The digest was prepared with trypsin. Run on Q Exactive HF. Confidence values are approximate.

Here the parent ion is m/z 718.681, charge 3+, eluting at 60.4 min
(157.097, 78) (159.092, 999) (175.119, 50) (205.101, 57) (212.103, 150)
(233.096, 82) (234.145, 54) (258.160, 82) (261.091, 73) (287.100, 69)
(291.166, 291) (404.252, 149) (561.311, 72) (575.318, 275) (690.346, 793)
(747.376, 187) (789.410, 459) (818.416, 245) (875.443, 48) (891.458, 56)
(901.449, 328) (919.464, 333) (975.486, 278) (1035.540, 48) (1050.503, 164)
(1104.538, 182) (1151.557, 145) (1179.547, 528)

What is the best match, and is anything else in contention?
1) RAVAYEGATMEWVDGNIGSK | very strong

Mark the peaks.
234.145: y2+
291.166: y3+
404.252: y4+
575.318: y6+
789.410: y8+
975.486: y9+
1104.538: y10+
561.311: b5+
747.376: b7+
818.416: b8+
919.464: b9+
1050.503: b10+
1179.547: b11+
901.449: b9-H2O+
1151.557: a11+
205.101: internal-TM-CO
233.096: internal-TM
261.091: internal-ME
287.100: internal-DGN
159.092: immonium W

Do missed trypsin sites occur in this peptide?
Number missed: 1, directly after R1.

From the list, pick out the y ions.
y2, y3, y4, y6, y8, y9 and y10.